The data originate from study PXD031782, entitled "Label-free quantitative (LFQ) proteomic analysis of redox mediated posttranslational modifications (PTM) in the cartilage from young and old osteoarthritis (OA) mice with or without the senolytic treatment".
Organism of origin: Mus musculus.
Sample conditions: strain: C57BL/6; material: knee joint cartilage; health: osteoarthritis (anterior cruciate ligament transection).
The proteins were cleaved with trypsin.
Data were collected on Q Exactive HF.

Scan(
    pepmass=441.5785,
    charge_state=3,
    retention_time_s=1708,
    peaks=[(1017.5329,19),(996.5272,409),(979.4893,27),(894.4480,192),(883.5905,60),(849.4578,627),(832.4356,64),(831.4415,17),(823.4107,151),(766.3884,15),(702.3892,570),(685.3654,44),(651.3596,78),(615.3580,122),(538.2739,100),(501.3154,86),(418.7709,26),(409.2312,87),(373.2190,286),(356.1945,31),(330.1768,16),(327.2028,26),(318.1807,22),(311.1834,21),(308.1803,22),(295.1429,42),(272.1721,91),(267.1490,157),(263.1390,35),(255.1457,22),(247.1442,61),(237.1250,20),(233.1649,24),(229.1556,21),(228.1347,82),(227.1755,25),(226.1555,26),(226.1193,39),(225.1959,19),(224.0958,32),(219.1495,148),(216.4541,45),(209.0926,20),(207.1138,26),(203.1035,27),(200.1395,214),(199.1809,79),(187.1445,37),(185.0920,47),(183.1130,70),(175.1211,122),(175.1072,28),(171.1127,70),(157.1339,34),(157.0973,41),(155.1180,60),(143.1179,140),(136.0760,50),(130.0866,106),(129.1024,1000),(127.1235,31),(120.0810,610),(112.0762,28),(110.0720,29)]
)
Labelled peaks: 120.0810 imm. F; 129.1024 a1; 143.1179 int. AV-CO; 157.0973 b1; 171.1127 int. AV; 175.1211 y1; 200.1395 a2; 219.1495 int. VF-CO; 226.1555 int. KP; 228.1347 b2; 247.1442 int. VF; 267.1490 int. FF-CO; 295.1429 int. FF; 308.1803 y5 2+; 318.1807 int. AVF; 327.2028 b3; 330.1768 int. SNK; 356.1945 y3-NH3; 373.2190 y3; 501.3154 y4; 615.3580 y5; 685.3654 y6-NH3; 702.3892 y6; 831.4415 y7-H2O; 832.4356 y7-NH3; 849.4578 y7; 996.5272 y8
Best match: (cam)-VAVFFSNKPTR, probable, 85%; or something unlisted, unlikely, 15%
Mods: carbamidomethylation on the N-terminus
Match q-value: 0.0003
Species: Mus musculus
Observed mass: 1321.714 Da
Stretches of unproven order: P9-T10